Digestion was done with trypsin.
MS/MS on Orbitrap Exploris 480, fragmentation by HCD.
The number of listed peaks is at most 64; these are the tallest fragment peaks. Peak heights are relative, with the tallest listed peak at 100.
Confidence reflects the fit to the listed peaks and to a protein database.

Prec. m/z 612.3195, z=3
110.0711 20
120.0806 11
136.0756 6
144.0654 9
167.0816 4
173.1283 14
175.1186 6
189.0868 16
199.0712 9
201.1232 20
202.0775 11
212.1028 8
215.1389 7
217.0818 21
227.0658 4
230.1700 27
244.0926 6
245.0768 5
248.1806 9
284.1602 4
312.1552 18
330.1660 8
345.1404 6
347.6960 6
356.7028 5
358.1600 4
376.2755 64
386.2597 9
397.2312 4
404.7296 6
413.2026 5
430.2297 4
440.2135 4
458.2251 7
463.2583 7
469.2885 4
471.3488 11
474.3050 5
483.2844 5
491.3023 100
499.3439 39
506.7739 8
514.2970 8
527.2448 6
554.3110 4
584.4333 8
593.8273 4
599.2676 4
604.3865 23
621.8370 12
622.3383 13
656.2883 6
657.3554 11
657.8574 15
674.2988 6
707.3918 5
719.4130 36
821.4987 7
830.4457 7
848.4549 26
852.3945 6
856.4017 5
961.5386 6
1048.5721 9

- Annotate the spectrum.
  376.2755 (y1), 491.3023 (y2), 604.3865 (y3), 719.4130 (y4), 848.4549 (y5), 961.5386 (y6), 1048.5721 (y7), 217.0818 (b2), 330.1660 (b3), 674.2988 (b7), 830.4457 (y5-H2O), 199.0712 (b2-H2O), 312.1552 (b3-H2O), 413.2026 (b4-H2O), 599.2676 (b6-H2O), 656.2883 (b7-H2O), 856.4017 (b9-H2O), 189.0868 (a2), 173.1283 (int LS-CO), 201.1232 (int LS), 215.1389 (int TI), 227.0658 (int ED-H2O), 244.0926 (int DAG), 245.0768 (int ED), 345.1404 (int TDAG), 358.1600 (int IED), 230.1700 (tag ion)

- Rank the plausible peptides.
  DTITDAGLSIEDIDK(+229.16) (99%)

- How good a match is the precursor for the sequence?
  A theoretical m/z of 612.3210 puts the error at -2.4 ppm.

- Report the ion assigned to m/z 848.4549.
  For m/z 848.4549, the assignment is y5: the last 5 residues (EDIDK), charge 1+.